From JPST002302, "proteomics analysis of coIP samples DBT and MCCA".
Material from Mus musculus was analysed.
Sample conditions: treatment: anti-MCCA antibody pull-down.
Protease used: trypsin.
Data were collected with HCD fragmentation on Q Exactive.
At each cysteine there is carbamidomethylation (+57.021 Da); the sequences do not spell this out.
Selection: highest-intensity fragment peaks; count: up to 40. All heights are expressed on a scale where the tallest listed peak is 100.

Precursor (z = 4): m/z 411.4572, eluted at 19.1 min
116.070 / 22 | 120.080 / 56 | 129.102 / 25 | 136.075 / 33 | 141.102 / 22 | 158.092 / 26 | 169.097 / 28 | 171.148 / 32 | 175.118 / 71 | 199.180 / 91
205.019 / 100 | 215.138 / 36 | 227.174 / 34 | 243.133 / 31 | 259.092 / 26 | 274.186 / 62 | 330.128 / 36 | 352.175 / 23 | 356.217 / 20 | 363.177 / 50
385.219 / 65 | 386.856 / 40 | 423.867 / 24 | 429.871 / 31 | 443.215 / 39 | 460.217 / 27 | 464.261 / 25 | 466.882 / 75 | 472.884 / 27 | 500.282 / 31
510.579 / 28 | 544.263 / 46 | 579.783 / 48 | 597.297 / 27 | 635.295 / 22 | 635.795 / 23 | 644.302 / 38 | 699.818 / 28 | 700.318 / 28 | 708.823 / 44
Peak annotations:
ion	m/z
y1+	175.118
y2+	274.186
y8++	460.217
y10++	544.263
y11++	579.783
y12++	644.302
y13++	708.823
b2+	227.174
b3+	356.217
y1-NH3+	158.092
y12-H2O++	635.295
y12-NH3++	635.795
y13-H2O++	699.818
a2+	199.180
internal EEA	330.128
internal IEEA	443.215
y13-H2O++ 13C	700.318
Peptide call: IIEEAPAPGINPEVR with a calcium ion in place of two protons (+37.947 Da); the site is not settled
Conf.: 0.90
Protein: Methylcrotonoyl-CoA carboxylase subunit alpha, mitochondrial (Mccc1, Q99MR8); Location: 281-295; Protein's organism: Mus musculus; Observed mass: 1641.800 Da